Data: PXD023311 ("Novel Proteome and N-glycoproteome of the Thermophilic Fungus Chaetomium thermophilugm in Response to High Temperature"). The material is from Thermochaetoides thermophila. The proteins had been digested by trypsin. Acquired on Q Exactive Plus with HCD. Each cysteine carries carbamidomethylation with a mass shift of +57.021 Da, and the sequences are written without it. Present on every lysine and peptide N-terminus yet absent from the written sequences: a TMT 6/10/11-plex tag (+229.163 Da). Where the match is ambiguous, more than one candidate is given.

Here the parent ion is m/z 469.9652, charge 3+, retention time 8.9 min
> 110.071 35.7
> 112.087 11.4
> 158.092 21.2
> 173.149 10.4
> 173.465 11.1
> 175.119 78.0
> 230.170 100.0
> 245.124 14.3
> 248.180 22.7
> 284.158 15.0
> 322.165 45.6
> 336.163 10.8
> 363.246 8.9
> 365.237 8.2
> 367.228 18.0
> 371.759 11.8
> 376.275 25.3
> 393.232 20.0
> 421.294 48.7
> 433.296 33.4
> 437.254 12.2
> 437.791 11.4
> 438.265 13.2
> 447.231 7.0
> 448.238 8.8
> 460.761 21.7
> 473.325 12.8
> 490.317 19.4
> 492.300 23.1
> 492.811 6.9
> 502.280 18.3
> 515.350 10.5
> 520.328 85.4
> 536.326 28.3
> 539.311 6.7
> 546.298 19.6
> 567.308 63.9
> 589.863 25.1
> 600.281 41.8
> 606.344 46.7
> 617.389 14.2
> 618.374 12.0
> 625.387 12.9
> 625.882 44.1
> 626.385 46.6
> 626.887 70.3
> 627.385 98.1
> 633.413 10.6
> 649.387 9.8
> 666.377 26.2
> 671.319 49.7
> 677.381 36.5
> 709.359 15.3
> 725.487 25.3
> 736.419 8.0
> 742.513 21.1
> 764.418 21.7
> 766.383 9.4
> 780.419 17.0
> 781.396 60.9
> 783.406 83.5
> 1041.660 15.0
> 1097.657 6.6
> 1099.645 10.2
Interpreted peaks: y1 175.119, y4 742.513, y4^2 371.759, y5^2 421.294, y7 1041.660, b1 367.228, b2 438.265, b3 567.308, b3^2 284.158, b4 666.377, b7^2 617.389, y1-NH3 158.092, y2-NH3 515.350, y4-NH3 725.487, y4-NH3^2 363.246, a3 539.311, imm. H 110.071, imm. R-NH3 112.087, tag ion 230.170
Matches:
1. HAEVPIKR | confident, 99%
Matched intensity: 31% | Cleavages seen: 5 of 7 | From protein: Uncharacterized protein (CTHT_0073620, G0SHW6) | Taxon: Chaetomium thermophilum | Order not shown by the fragments: P5-K7